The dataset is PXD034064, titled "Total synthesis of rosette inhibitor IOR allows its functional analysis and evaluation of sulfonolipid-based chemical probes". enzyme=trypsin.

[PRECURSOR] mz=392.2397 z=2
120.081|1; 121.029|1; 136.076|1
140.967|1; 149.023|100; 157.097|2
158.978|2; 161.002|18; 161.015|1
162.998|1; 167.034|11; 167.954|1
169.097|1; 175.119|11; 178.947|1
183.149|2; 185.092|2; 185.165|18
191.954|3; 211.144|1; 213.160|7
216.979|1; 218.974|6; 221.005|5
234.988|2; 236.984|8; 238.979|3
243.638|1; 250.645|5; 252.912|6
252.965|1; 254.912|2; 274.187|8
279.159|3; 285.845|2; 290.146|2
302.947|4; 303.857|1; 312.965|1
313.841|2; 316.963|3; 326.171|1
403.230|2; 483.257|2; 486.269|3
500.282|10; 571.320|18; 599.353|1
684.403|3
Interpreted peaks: 175.119 -> y1 +R; 290.146 -> y2 +D; 403.230 -> y3 +L; 500.282 -> y4 +P; 250.645 -> y4++; 571.320 -> y5 +A; 684.403 -> y6 +I; 213.160 -> b2 +VI; 483.257 -> y4-NH3; 185.165 -> a2; 326.171 -> int PLD
Candidate sequences:
  VIAPLDR, 0.99
Modifications: none | Chemical formula: C35H62N10O10 | Monoisotopic mass: 782.4650 Da | Explained intensity: 27% | Cleavages seen: 6 of 6 | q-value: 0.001 | Source protein: Cadherin (PTSG_06458, F2UFV3) | Species: Salpingoeca rosetta | Observed mass: 782.465 Da